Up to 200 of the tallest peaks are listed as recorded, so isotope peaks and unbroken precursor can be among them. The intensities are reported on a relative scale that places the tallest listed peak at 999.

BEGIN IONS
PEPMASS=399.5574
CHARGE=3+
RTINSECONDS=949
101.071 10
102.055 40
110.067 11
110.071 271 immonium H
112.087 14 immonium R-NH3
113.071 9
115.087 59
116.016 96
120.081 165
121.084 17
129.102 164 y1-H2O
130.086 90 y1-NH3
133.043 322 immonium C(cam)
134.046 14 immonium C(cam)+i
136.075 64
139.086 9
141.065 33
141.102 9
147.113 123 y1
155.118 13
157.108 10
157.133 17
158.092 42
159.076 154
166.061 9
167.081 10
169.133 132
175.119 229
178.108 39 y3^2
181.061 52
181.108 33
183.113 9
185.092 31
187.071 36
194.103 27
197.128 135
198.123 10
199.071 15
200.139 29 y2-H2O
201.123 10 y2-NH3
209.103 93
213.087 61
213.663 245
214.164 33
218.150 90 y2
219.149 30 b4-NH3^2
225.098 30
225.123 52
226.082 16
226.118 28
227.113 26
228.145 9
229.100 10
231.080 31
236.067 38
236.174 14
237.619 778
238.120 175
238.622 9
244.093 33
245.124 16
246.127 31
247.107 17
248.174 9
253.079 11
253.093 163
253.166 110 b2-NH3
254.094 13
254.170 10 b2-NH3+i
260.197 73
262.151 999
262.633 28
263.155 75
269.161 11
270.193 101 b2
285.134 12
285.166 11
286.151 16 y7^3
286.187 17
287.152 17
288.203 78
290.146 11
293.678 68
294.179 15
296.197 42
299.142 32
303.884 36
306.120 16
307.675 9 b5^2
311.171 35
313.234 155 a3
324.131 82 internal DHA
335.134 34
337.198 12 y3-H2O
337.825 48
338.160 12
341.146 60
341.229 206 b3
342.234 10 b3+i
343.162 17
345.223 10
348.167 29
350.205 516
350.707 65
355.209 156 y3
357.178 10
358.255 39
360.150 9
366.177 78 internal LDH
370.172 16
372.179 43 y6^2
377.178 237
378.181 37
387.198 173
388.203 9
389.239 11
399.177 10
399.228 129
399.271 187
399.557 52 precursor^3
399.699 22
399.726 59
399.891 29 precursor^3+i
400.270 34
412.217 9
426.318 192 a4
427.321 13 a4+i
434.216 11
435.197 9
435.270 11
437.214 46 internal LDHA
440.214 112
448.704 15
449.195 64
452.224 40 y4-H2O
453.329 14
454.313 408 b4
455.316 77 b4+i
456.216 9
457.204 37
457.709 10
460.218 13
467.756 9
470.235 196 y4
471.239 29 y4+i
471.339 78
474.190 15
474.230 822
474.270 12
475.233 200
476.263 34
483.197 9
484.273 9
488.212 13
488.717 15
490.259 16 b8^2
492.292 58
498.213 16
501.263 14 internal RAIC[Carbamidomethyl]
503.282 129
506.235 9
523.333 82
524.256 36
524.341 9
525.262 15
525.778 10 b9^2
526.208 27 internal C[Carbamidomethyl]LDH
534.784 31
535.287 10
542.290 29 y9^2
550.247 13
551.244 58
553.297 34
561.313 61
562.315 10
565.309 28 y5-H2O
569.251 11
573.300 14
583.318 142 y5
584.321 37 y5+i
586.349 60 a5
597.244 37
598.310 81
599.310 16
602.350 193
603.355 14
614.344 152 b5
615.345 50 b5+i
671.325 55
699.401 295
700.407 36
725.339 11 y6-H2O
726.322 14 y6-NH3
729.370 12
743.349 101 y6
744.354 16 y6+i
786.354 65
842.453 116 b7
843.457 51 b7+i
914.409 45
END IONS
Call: LRAIC[Carbamidomethyl]LDHAK
Est. probability: 0.99
Modified residues: carbamidomethylation on C5
Molecular formula: C51H89N17O14S
Precursor error: +0.7 ppm
Intensity explained: 30%
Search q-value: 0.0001
Measured neutral mass: 1195.650 Da
Order not shown by the fragments: none
Another precursor seems to contribute: DAPQDFHPDR [z=3] - 175.12 -> y1 | 187.07 -> b2 | 290.15 -> y2 | 387.20 -> y3 | 524.26 -> y4 | 671.33 -> y5 | 786.35 -> y6 | 914.41 -> y7

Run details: The origin of the sample is Homo sapiens. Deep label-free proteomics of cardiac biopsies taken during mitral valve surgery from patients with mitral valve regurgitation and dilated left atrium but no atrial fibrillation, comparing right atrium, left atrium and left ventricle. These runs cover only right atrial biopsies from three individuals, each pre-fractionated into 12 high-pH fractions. Sample conditions: material: right atrium biopsy; clinical group: mitral valve regurgitation; fraction: 7. Proteins were digested with trypsin. Instrument used: Q Exactive. Fragmentation used: HCD.